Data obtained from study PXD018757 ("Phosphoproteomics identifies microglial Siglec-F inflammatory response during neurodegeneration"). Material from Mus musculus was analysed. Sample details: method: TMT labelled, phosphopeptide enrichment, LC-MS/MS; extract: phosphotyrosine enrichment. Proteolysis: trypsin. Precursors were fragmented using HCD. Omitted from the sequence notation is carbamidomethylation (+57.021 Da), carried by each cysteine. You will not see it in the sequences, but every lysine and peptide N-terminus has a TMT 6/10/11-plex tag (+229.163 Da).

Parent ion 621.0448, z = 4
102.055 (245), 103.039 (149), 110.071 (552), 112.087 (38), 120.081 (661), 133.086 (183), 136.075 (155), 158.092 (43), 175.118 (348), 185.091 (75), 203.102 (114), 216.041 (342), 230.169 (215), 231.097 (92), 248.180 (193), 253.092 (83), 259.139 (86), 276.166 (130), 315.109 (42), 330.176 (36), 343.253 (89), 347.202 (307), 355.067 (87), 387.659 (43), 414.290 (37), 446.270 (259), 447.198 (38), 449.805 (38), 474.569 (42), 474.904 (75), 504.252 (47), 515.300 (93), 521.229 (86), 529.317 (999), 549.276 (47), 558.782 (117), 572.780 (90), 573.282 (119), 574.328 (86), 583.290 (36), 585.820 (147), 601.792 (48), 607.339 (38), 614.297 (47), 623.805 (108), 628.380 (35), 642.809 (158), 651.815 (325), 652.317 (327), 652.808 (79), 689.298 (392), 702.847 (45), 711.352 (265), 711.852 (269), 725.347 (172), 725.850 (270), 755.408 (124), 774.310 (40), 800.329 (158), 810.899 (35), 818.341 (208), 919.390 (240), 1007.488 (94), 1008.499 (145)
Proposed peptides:
1. IADPEHDHTGFLTEY(ph)VATR (prob. 99%)
Molecular formula: C104[13C]4H163N27[15N]O37P
Calculated monoisotopic mass: 2480.1576 Da
Precursor mass error: -3.0 ppm
Share of listed intensity explained: 74%
Backbone bonds with an ion: 15 of 18
From protein: Mitogen-activated protein kinase 3 (Mapk3, Q63844)
Location: 191-209
Neutral mass: 2480.150 Da
Peak labels:
102.055 245 E immonium
103.039 149 none
110.071 552 H immonium
112.087 38 R-NH3 immonium
120.081 661 F immonium
133.086 183 none
136.075 155 Y immonium
158.092 43 y1-NH3
175.118 348 y1
185.091 75 none
203.102 114 TE-CO internal
216.041 342 Y(ph) immonium
230.169 215 cleaved tag
231.097 92 TE internal
248.180 193 none
253.092 83 HD internal
259.139 86 y2-NH3
276.166 130 y2
315.109 42 none
330.176 36 y3-NH3
343.253 89 b1
347.202 307 y3
355.067 87 none
387.659 43 none
414.290 37 b2
446.270 259 y4
447.198 38 none
449.805 38 none
474.569 42 none
474.904 75 none
504.252 47 b7++
515.300 93 none
521.229 86 none
529.317 999 b3
549.276 47 none
558.782 117 none
572.780 90 b8++
573.282 119 b8++ isotope
574.328 86 none
583.290 36 none
585.820 147 none
601.792 48 none
607.339 38 none
614.297 47 b9-H2O++
623.805 108 none
628.380 35 none
642.809 158 b10-H2O++
651.815 325 b10++
652.317 327 b10++ isotope
652.808 79 none
689.298 392 y5
702.847 45 none
711.352 265 none
711.852 269 none
725.347 172 b11++
725.850 270 b11++ isotope
755.408 124 b5
774.310 40 none
800.329 158 y6-H2O
810.899 35 none
818.341 208 y6
919.390 240 y7
1007.488 94 b7
1008.499 145 none